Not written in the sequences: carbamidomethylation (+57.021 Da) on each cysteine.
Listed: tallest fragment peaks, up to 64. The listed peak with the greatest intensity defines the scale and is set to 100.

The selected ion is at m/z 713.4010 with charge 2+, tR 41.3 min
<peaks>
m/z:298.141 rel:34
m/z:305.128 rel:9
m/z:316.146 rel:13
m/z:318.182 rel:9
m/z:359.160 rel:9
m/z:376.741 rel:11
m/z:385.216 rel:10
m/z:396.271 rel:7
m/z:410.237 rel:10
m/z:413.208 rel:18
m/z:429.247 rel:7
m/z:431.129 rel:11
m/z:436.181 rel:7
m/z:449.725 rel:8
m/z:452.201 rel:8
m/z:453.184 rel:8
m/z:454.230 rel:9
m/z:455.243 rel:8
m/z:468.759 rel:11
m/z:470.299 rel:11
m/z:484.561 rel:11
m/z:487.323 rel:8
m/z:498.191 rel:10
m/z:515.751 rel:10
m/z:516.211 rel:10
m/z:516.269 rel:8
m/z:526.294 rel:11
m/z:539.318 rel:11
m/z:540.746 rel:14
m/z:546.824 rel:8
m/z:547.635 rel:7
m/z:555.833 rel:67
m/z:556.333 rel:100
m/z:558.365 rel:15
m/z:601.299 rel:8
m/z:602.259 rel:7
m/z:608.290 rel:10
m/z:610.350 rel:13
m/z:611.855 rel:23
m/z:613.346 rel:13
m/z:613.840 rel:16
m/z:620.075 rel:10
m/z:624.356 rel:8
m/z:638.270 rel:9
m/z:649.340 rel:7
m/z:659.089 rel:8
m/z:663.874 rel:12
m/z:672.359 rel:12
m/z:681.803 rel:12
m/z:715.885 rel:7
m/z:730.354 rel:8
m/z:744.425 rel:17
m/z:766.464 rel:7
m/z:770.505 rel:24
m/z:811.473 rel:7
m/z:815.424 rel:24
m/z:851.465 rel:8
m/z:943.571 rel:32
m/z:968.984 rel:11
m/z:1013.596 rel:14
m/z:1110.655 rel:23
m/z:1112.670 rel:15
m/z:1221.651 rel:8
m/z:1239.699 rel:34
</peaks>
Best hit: VSEPAN(deam)GIVANLLK
P(correct): 90%
PTMs: deamidation on N6 | Chemical formula: C63H108N16O21 | Monoisotopic mass: 1424.7875 Da | Matched intensity: 32% | Backbone bonds with an ion: 7 of 13 | Protein: Translocation and assembly module TamB C-terminal domain-containing protein (BruAb1_0049, Q57FW7) | Residues: 233-246 | Measured neutral mass: 1424.787 Da
Fragment assignments: 298.141: b3-H2O; 316.146: b3; 413.208: b4; 454.230: internal-PAN(deam)GI; 470.299: y4-NH3; 487.323: y4; 555.833: y11 2+; 558.365: y5; 638.270: b7-H2O; 663.874: y13 2+; 770.505: y7; 1013.596: y10; 1110.655: y11; 1239.699: y12

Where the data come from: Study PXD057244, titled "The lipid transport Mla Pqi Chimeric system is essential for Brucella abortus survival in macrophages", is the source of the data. The sample comes from Brucella abortus. The sample: material: cell lysate; extract: Strep-tag affinity pull-down of MpcA (MagStrep XT beads). Digestion enzyme: trypsin. Source instrument: timsTOF Pro.